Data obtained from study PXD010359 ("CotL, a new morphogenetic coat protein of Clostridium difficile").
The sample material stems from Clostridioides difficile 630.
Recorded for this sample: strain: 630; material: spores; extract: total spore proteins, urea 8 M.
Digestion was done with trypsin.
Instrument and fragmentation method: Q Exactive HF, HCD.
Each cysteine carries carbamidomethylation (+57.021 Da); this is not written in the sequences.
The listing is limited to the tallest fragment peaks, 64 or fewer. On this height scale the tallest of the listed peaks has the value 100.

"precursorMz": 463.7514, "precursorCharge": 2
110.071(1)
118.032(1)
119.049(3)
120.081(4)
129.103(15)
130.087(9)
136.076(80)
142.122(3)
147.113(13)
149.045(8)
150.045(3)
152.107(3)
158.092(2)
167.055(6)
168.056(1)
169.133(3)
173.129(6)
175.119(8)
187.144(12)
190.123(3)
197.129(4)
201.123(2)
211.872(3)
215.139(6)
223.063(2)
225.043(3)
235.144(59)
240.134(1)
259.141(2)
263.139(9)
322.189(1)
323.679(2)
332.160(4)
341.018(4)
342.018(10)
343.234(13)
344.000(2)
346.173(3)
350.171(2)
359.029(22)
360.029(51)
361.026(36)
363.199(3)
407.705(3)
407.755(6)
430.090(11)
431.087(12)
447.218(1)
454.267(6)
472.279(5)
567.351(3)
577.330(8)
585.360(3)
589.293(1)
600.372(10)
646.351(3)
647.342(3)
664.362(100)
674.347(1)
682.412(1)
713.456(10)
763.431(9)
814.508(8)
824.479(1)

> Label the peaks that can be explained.
imm. Y: 136.076
y1-NH3: 158.092
SI-CO internal: 173.129
y1: 175.119
IT-CO internal: 187.144
IT-H2O internal: 197.129
SI internal: 201.123
IT internal: 215.139
a2: 235.144
y2-NH3: 259.141
b2: 263.139
y6-H2O++: 323.679
b3-H2O: 332.160
y3-NH3: 346.173
b3: 350.171
y3: 363.199
y4-NH3: 447.218
y5: 577.330
y6-H2O: 646.351
y6-NH3: 647.342
y6: 664.362
y7: 763.431

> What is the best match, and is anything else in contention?
YVSITSTR
Match probability: 99%

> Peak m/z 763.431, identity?
Peak m/z 763.431 -> y7: the last 7 residues (VSITSTR), charge 1+.

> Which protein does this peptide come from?
Maltose phosphorylase/glycosyl hydrolase/vacuolar acid trehalase (mapA, Q185X8), residues 260 to 267.

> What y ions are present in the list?
y1, y3, y5, y6 and y7.

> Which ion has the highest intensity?
m/z 664.362 is due to y6, that is, the last 6 residues (SITSTR), charge 1+.